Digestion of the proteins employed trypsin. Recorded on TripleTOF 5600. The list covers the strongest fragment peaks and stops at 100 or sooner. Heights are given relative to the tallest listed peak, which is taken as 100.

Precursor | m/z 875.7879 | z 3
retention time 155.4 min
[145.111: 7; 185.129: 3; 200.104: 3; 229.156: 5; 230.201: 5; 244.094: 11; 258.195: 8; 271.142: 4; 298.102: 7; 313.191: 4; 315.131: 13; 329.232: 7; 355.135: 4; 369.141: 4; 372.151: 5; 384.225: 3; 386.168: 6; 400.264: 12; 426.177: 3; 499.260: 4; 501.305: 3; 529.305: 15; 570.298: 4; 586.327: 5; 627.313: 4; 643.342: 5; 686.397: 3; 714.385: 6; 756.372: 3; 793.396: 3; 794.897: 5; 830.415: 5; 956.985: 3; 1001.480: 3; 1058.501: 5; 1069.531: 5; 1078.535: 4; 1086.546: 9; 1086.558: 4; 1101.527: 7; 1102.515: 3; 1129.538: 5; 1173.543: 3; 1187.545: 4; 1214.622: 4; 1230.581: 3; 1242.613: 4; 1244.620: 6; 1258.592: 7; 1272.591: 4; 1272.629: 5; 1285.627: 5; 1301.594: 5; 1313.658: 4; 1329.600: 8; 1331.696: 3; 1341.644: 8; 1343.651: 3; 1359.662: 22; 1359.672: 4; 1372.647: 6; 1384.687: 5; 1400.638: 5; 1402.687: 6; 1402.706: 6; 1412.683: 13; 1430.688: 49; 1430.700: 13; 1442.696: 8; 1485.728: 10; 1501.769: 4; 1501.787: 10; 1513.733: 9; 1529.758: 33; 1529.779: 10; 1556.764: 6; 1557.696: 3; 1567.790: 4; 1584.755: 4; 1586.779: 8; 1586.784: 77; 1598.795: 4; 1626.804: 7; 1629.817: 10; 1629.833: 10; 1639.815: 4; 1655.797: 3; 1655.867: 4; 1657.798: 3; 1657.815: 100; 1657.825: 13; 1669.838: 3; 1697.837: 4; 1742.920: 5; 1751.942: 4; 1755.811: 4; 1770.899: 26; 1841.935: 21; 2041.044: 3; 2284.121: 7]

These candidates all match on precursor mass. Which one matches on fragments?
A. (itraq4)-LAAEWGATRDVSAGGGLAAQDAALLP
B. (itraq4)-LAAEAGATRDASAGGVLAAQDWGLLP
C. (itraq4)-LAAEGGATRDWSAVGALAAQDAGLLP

Best fit: C

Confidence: confident
Peak labels: {"229.156": "y2", "230.201": "a1", "258.195": "b1", "329.232": "b2", "372.151": "QDAG internal", "400.264": "b3", "529.305": "b4", "586.327": "b5", "643.342": "b6", "714.385": "b7", "756.372": "b14-H2O^2+", "956.985": "b19^2+", "1069.531": "b10-NH3", "1078.535": "b21^2+", "1086.558": "b10", "1272.629": "b11", "1341.644": "b12-H2O", "1359.672": "b12", "1402.706": "a13", "1412.683": "b13-H2O", "1430.700": "b13", "1501.769": "a14", "1529.779": "b14", "1586.784": "b15", "1629.833": "a16", "1639.815": "b16-H2O", "1657.825": "b16", "1742.920": "a17", "1770.899": "b17", "1841.935": "b18", "2041.044": "b20", "2284.121": "b23"}